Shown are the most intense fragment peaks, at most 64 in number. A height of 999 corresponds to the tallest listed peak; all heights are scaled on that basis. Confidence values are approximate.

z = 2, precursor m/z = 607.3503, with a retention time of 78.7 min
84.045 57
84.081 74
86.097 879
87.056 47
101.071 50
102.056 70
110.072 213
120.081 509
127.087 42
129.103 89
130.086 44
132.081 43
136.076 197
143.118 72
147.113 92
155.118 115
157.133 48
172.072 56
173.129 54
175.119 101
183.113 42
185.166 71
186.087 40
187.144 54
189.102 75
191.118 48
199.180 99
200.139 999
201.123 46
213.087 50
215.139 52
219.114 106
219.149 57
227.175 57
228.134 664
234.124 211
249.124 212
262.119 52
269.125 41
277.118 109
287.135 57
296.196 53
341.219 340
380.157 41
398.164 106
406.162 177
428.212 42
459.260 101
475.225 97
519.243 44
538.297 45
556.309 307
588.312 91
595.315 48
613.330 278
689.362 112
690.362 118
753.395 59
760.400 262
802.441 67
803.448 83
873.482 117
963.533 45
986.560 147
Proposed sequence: (+57.02)-GILLFGPPGTGK, moderate, 70%
Measured neutral mass: 1212.686 Da
Ions assigned:
- Imm-K-NH3, 84.08
- Imm-L/I, 86.10
- a1, 87.06
- Imm-F, 120.08
- y1-H2O, 129.10
- y1-NH3, 130.09
- y1, 147.11
- internal IL-CO, 199.18
- a2, 200.14
- internal IL, 227.18
- b2, 228.13
- b3, 341.22
- y5, 459.26
- y6-H2O, 538.30
- y6, 556.31
- y7-H2O, 595.32
- y7, 613.33
- y8, 760.40
- y9, 873.48
- y10, 986.56

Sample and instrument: Digestion enzyme: trypsin. Acquired with HCD fragmentation.